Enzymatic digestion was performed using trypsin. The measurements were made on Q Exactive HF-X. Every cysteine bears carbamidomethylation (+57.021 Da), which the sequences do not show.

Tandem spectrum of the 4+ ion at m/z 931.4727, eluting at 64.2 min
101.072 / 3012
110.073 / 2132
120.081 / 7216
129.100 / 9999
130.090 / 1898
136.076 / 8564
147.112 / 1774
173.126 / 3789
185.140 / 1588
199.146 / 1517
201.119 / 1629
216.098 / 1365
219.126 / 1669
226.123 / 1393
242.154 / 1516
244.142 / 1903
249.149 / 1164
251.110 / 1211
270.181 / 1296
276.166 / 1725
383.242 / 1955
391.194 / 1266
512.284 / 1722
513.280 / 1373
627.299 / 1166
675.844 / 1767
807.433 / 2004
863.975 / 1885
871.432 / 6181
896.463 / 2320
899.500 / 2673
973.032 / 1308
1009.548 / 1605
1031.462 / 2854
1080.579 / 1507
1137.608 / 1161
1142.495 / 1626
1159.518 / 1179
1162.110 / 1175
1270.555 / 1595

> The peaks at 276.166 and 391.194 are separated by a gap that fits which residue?
Measured gap 115.028 versus residue mass 115.027: a match to aspartate (D).

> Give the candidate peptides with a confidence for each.
FKDLGEEHFKGLVLIAFSQYLQQCPFDEHVK 99%

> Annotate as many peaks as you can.
147.112 y1; 383.242 y3; 512.284 y4; 627.299 y5; 871.432 y7; 1031.462 y8; 1159.518 y9; 276.166 b2; 391.194 b3; 807.433 b14 2+; 863.975 b15 2+; 899.500 b16 2+; 973.032 b17 2+; 1080.579 b19 2+; 1162.110 b20 2+; 1142.495 y9-NH3; 1270.555 y10-NH3; 216.098 int. SQ; 270.181 int. GLV; 101.072 Q immonium; 110.073 H immonium; 120.081 F immonium; 136.076 Y immonium